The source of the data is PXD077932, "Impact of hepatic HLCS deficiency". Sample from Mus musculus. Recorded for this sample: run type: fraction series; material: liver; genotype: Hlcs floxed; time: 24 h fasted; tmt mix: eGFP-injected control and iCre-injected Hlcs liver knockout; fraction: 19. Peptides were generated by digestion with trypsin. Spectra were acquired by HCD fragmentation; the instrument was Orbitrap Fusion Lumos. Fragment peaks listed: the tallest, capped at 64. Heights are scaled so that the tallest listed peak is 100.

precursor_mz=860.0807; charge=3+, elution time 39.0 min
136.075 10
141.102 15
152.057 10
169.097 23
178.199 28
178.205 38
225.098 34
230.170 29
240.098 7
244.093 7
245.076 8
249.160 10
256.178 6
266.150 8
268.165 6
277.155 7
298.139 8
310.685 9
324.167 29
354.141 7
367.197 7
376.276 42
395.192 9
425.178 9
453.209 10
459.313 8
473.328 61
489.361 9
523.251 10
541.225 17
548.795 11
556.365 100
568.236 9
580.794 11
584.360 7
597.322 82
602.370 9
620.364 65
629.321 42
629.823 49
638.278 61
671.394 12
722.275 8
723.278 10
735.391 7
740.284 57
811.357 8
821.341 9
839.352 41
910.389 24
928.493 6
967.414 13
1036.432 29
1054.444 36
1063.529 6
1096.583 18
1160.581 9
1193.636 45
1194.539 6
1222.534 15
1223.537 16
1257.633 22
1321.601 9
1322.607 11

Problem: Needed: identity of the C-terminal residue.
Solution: Lysine (K)

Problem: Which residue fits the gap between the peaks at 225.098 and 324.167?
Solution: Gap 99.069: valine (V), residue mass 99.068.

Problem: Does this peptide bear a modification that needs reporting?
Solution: Yes. Modification entry: oxidation on M22 and a TMT 6/10/11-plex tag on K23.

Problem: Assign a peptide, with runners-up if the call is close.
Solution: SHVEDGDVAGSPAVPPAEQDPM(ox)K(tmt) [fairly confident]

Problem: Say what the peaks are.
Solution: b2+ (225.10) | whole tag (230.17) | internal PPA (266.15) | internal PAV (268.17) | internal PAE (298.14) | y3++ (310.69) | b3+ (324.17) | y1+ (376.28) | internal PPAE (395.19) | b4+ (453.21) | y2-CH4SO+ (459.31) | internal PPAEQ (523.25) | internal PAEQD (541.23) | y8-CH4SO++ (548.80) | y3-CH4SO+ (556.37) | b5+ (568.24) | y8++ (580.79) | y9-CH4SO++ (597.32) | y3+ (620.36) | y9++ (629.32) | y9++ isotope (629.82) | internal PPAEQD (638.28) | y4-CH4SO+ (671.39) | b7-H2O+ (722.28) | y4+ (735.39) | b7+ (740.28) | a8+ (811.36) | b8-H2O+ (821.34) | b8+ (839.35) | b9+ (910.39) | y6-CH4SO+ (928.49) | b10+ (967.41) | b11-H2O+ (1036.43) | b11+ (1054.44) | y7+ (1063.53) | y8-CH4SO+ (1096.58) | y8+ (1160.58) | y9-CH4SO+ (1193.64) | a13+ (1194.54) | b13+ (1222.53) | b13+ isotope (1223.54) | y9+ (1257.63) | b14+ (1321.60) | b14+ isotope (1322.61)

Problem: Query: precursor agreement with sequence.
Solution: That is an error of -0.7 ppm, since the calculated m/z is 860.0813.

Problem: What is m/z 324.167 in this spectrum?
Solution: At m/z 324.167: b3+, corresponding to the first 3 residues (SHV), charge 1+.

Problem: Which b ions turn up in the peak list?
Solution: b2, b3, b4, b5, b7, b8, b9, b10, b11, b13 and b14.